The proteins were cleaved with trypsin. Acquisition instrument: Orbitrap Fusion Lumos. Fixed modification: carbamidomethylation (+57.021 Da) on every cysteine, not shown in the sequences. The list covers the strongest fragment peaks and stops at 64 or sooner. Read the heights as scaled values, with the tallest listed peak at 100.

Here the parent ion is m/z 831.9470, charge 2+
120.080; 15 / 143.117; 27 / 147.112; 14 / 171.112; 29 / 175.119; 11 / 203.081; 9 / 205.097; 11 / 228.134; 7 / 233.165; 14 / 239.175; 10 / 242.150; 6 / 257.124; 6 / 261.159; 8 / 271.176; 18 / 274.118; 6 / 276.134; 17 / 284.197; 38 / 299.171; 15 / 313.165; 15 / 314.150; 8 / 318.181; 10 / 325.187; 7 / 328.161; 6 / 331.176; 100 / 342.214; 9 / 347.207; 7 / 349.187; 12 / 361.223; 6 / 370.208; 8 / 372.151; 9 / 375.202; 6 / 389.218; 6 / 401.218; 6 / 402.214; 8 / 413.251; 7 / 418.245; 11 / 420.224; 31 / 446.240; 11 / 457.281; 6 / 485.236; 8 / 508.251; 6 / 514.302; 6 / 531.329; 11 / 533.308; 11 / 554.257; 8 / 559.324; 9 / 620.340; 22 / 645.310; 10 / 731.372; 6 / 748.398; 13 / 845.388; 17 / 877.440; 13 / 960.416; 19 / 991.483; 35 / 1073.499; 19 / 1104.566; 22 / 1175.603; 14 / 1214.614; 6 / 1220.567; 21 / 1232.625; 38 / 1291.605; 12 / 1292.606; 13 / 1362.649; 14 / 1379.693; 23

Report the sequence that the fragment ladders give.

The precursor at m/z 831.9470, charge 2+, has a neutral mass of 1661.879 Da.

y fragments, read from the C-terminus, starting with one water and one proton (19.018):
y1 147.112: +128.094 = K
y(n) 349.187: +202.075 = possibly A + M, or D + S (order not shown)
y(n) 420.224: +71.037 = A
y(n) 533.308: +113.084 = L/I
y(n) 620.340: +87.032 = S
y(n) 748.398: +128.058 = Q
y(n) 877.440: +129.042 = E
y(n) 991.483: +114.043 = N
y(n) 1104.566: +113.083 = L/I
y(n) 1175.603: +71.037 = A
y(n) 1232.625: +57.022 = G
y(n) 1379.693: +147.068 = F
Spacing between the final y ion and MH+: 283.19 = an open gap

Reading from the N-terminal end, the b series starts at a proton (1.007):
b2 171.112: +170.105 = possibly A + V, or G + L/I (order not shown)
b3 284.197: +113.085 = L/I
b(n) 559.324: +275.127 = possibly F + Q, or K + M(+15.99) (order not shown)

Combined: (170.105 Da)LFGALNEQSLA(202.075 Da)K. These steps give only the mass of each gap. Leu and Ile weigh the same, so both are written L.

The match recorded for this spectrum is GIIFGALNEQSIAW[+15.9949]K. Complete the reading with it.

170.105: GI, 170.106 by calculation
202.075: W[+15.9949], 202.074 by calculation
Total: 1661.878 Da calculated, 1661.879 Da from the precursor.

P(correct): 90%
Marked peaks: 331.176 = y2-H2O, 1232.625 = y11, 284.197 = b3, 991.483 = y8, 420.224 = y3, 171.112 = b2, 143.117 = a2, 1379.693 = y12, 1104.566 = y9, 620.340 = y5, 276.134 = int FGA, 120.080 = immonium F, 299.171 = int ALN, 1175.603 = y10, 233.165 = int IF-CO, 147.112 = y1, 877.440 = y7, 748.398 = y6, 349.187 = y2, 205.097 = int FG, 533.308 = y4, 531.329 = a6, 318.181 = int IFG, 559.324 = b6, 372.151 = int NEQ, 261.159 = int IF, 485.236 = int LNEQ, 402.214 = y3-H2O, 413.251 = b4-H2O, 228.134 = int LN, 731.372 = y6-NH3, 389.218 = int IFGA, 242.150 = int GAL, 1214.614 = y11-H2O, 274.118 = int AW[+15.9949]